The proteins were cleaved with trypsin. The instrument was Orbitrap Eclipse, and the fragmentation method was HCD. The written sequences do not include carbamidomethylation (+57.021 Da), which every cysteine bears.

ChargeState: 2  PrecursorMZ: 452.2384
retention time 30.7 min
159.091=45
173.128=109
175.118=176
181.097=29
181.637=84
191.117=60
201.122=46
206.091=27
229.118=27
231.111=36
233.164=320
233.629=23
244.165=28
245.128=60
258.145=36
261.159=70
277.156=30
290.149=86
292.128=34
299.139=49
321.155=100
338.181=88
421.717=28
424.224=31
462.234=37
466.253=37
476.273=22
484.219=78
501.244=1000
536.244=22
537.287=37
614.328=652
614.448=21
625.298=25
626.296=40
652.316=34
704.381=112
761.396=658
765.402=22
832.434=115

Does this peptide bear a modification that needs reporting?
None to report.

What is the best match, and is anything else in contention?
AAFIYYR (prob. 99%)

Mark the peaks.
y1 = 175.12, internal FI-CO = 233.16, internal FI = 261.16, internal IY = 277.16, b3 = 290.15, y2-NH3 = 321.16, y2 = 338.18, internal FIY = 424.22, y3-NH3 = 484.22, y3 = 501.24, y4 = 614.33, y5 = 761.40, y6 = 832.43

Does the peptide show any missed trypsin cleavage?
No missed cleavages.